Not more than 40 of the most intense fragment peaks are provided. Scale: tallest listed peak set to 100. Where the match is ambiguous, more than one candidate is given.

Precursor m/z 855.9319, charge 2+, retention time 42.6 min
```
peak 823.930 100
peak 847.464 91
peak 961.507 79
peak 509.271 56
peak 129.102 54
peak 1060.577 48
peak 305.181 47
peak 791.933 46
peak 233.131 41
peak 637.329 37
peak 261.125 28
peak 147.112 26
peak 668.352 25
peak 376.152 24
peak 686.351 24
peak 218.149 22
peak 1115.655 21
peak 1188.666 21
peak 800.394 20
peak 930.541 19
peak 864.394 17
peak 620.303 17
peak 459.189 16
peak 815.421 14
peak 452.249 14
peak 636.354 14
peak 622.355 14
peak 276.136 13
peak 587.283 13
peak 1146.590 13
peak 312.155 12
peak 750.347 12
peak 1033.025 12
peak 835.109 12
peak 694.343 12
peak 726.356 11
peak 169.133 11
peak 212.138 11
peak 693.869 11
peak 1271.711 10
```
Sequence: M(ox)LDM(ox)KVNPIQGFSAK (almost certain, 99%)
Modified residues: oxidation on M1 and oxidation on M4
Intensity explained: 81%
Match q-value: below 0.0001
Precursor neutral mass: 1709.849 Da
Order not fixed by the main ion series: M1-L2, P8-I9
Assigned peaks:
```
peak 823.930 100 parent-CH4SO++
peak 847.464 91 y_8
peak 961.507 79 y_9
peak 509.271 56 y_5
peak 129.102 54 y_1-H2O
peak 1060.577 48 y_10
peak 305.181 47 y_3
peak 791.933 46 none
peak 233.131 41 a_2
peak 637.329 37 y_6
peak 261.125 28 b_2
peak 147.112 26 y_1
peak 668.352 25 y_12++
peak 376.152 24 b_3
peak 686.351 24 b_6-CH4SO
peak 218.149 22 y_2
peak 1115.655 21 none
peak 1188.666 21 y_11
peak 800.394 20 b_7-CH4SO
peak 930.541 19 none
peak 864.394 17 b_7
peak 620.303 17 y_6-NH3
peak 459.189 16 b_4-CH4SO
peak 815.421 14 none
peak 452.249 14 y_4
peak 636.354 14 y_12-CH4SO++
peak 622.355 14 none
peak 276.136 13 internal M(ox)K
peak 587.283 13 b_5-CH4SO
peak 1146.590 13 none
peak 312.155 12 b_3-CH4SO
peak 750.347 12 b_6
peak 1033.025 12 none
peak 835.109 12 none
peak 694.343 12 none
peak 726.356 11 none
peak 169.133 11 none
peak 212.138 11 none
peak 693.869 11 none
peak 1271.711 10 y_12-CH4SO
```

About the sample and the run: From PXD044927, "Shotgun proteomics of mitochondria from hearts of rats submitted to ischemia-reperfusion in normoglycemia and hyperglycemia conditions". Species of origin: Rattus norvegicus. Experimental condition: material: cardiac mitochondria; treatment: ex vivo ischemia-reperfusion; medium: hyperglycemic Krebs-Henseleit buffer. The peptides result from digestion with trypsin. For these measurements the instrument was Q Exactive HF.